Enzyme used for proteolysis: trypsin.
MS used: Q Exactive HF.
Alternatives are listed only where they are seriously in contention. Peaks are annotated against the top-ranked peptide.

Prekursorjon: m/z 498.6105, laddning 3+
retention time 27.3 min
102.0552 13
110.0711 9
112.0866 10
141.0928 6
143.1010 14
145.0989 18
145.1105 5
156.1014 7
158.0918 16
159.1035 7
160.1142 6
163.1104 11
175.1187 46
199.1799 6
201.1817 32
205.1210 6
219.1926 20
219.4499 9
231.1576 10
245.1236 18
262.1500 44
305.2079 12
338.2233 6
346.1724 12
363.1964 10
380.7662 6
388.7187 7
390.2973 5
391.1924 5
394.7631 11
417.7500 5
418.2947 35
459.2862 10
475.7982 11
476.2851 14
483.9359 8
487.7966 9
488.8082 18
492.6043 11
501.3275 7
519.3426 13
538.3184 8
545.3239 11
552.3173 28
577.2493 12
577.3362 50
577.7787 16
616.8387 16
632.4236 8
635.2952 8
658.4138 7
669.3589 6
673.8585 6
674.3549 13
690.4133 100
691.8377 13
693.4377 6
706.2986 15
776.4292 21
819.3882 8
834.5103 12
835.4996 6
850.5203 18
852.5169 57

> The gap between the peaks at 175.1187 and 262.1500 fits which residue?
Subtraction gives 87.0313, which matches the residue mass of serine (S) (87.0320).

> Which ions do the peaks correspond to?
175.1187,y1
262.1500,y2
391.1924,y3
577.2493,y5
706.2986,y6
819.3882,y7
231.1576,b1^2
338.2233,b3^2
394.7631,b4^2
459.2862,b5^2
487.7966,b6^2
552.3173,b7^2
616.8387,b8^2
158.0918,y1-17
245.1236,y2-17
545.3239,b2-17
658.4138,b3-17
492.6043,precursor-18^3
102.0552,imm. E
112.0866,imm. R-17
305.2079,cleaved tag

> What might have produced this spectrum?
(+304.21)-RTLLEGEESR
Est. probability: 0.99

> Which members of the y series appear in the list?
y1, y2, y3, y5, y6 and y7.

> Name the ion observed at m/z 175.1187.
The signal at m/z 175.1187 is annotated y1: the last residue (R), charge 1+.

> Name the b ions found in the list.
b1, b3, b4, b5, b6, b7 and b8.

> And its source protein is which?
Keratin, type II cytoskeletal 1 (KRT1, P04264, Homo sapiens), residues 483 to 492.